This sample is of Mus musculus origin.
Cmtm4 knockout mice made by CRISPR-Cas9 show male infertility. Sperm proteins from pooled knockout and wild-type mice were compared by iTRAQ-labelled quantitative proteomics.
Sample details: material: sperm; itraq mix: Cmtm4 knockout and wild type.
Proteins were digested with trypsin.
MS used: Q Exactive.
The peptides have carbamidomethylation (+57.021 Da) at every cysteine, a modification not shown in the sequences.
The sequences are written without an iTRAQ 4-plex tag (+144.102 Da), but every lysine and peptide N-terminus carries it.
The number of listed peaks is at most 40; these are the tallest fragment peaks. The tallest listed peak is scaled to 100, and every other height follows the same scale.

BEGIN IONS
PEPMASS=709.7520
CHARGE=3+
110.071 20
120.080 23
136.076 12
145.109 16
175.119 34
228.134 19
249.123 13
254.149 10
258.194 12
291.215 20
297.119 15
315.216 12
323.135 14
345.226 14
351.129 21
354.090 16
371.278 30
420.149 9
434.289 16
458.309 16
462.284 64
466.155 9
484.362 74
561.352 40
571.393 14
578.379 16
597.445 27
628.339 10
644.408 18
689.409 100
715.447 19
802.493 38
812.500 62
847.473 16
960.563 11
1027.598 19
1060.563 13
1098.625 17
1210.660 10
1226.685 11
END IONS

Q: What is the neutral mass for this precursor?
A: Using (m/z − 1.00728) × 3, the mass is 2126.234 Da.

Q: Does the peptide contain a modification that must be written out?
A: No, none to report.

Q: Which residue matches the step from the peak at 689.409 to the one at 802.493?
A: The difference is 113.084, which corresponds to leucine or isoleucine (L/I), residue mass 113.084.

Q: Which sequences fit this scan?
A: GLFVQLVQANTPASLVGLR (confidence 98%)

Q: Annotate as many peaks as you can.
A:
120.080 → imm(F)
145.109 → intact tag
175.119 → y1
228.134 → internal-VQ
315.216 → b2
345.226 → y3
434.289 → a3
462.284 → b3
561.352 → b4
644.408 → y6
689.409 → b5
715.447 → y7
802.493 → b6
812.500 → y8
1027.598 → y10
1098.625 → y11
1226.685 → y12

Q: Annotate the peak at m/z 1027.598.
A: The signal at m/z 1027.598 is annotated y10: the last 10 residues (NTPASLVGLR), charge 1+.

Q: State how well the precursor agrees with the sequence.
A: Error in ppm: +0.4 (calculated m/z 709.7517).